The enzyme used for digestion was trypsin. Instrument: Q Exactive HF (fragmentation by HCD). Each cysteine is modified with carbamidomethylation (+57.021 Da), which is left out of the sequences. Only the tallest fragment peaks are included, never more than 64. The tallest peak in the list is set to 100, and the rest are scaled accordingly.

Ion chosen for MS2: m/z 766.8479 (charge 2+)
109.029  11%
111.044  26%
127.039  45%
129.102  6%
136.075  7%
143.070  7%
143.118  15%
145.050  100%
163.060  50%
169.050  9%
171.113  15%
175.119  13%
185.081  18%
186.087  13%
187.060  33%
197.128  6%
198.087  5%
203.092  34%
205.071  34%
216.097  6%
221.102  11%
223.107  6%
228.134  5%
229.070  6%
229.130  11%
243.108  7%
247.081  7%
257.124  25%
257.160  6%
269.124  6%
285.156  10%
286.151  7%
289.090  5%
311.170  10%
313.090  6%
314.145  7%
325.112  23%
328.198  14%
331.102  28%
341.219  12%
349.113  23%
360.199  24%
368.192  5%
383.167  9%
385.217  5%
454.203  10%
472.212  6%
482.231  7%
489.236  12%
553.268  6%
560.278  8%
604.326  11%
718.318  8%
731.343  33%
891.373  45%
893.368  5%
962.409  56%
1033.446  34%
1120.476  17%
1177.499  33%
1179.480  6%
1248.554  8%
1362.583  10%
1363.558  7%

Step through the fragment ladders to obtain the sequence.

The neutral mass calculated from the precursor m/z 766.8479 and charge 2+ is 1531.681 Da.

The y ions, taken from the C-terminus, build up from water plus a proton (19.018):
y1 175.119: +156.101 = R
y(n) 360.199: +185.080 = perhaps A + N, or G + Q (order unknown)
y(n) 489.236: +129.037 = E
y(n) 560.278: +71.042 = A
y(n) 731.343: +171.065 = perhaps G + N (order unknown)
y(n) 891.373: +160.030 = C(+57.02)
y(n) 962.409: +71.036 = A
y(n) 1033.446: +71.037 = A
y(n) 1120.476: +87.030 = S
y(n) 1177.499: +57.023 = G
y(n) 1362.583: +185.084 = perhaps A + N, or G + Q (order unknown)
Beyond the last y ion, up to the whole peptide (MH+): 170.11 = perhaps A + V, or G + L/I (order unknown)

b series (read from the N-terminus; start 1.007, a proton):
b2 171.113: +170.106 = perhaps A + V, or G + L/I (order unknown)
b3 228.134: +57.021 = G
b4 285.156: +57.022 = G

Across the two ladders, b 285.156 to the complement of y 1177.499: 71.04 = A

Sequence with mass gaps: <170.106>GGAGSAAC<171.065>AE<185.080>R.

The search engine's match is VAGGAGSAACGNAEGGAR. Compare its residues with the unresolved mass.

170.106: VA, 170.106 by calculation
171.065: GN, 171.064 by calculation
185.080: GGA, 185.080 by calculation
The peptide's calculated mass is 1531.680 Da.

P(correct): 99%
Fragment matches:
* 175.119 = y1
* 360.199 = y4
* 489.236 = y5
* 560.278 = y6
* 731.343 = y8
* 891.373 = y9
* 962.409 = y10
* 1033.446 = y11
* 1120.476 = y12
* 1177.499 = y13
* 1362.583 = y16
* 171.113 = b2
* 228.134 = b3
* 285.156 = b4
* 229.130 = y2-NH3
* 286.151 = y3-NH3
* 472.212 = y5-NH3
* 482.231 = b7-H2O
* 553.268 = b8-H2O
* 143.118 = a2
* 257.160 = a4
* 186.087 = int AGG
* 198.087 = int AGS-H2O
* 216.097 = int AGS
* 243.108 = int GNA
* 257.124 = int AGGA